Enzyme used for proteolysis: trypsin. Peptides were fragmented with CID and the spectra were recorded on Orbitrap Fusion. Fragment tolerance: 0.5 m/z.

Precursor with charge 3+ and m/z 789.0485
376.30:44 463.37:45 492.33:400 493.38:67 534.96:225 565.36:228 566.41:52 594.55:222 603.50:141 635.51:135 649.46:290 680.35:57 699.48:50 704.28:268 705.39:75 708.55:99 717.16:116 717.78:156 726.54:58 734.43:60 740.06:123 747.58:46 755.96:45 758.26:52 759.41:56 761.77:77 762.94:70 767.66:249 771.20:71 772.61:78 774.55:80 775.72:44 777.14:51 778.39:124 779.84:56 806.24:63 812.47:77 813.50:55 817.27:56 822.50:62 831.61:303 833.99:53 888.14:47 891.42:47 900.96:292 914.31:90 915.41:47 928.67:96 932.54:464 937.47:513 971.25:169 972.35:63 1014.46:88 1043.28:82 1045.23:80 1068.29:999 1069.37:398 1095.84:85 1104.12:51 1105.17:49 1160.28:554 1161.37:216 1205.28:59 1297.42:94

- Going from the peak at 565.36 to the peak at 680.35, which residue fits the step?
  Difference 114.99, in line with aspartate (D) (residue mass 115.03).

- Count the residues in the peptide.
  18 residues in total.

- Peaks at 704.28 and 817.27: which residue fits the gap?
  Gap of 112.99 observed, consistent with residue mass 113.08 for leucine or isoleucine (L/I).

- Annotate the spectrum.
  492.33: b2 | 493.38: b2 M+1 | 534.96: y9++ | 565.36: y4 | 566.41: y4 M+1 | 603.50: y10++ | 649.46: b9++ | 680.35: y5 | 704.28: b4 | 705.39: b4 M+1 | 717.16: y12++ or b11-H2O++ | 726.54: b11++ | 817.27: b5 | 831.61: y14++ | 900.96: b14++ | 914.31: y7 | 915.41: y7 M+1 | 932.54: b6 | 937.47: y16++ | 971.25: y8 | 972.35: y8 M+1 | 1014.46: b16++ | 1068.29: y9 | 1069.37: y9 M+1 | 1095.84: b17++ | 1160.28: b8 | 1161.37: b8 M+1 | 1297.42: b9

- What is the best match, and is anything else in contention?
  (+229.16)-FDPDLDLDHPGFSDQVYR - 99%

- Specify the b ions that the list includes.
  b2, b4, b5, b6, b8, b9, b11, b14, b16 and b17.

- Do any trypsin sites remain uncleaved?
  No site was missed.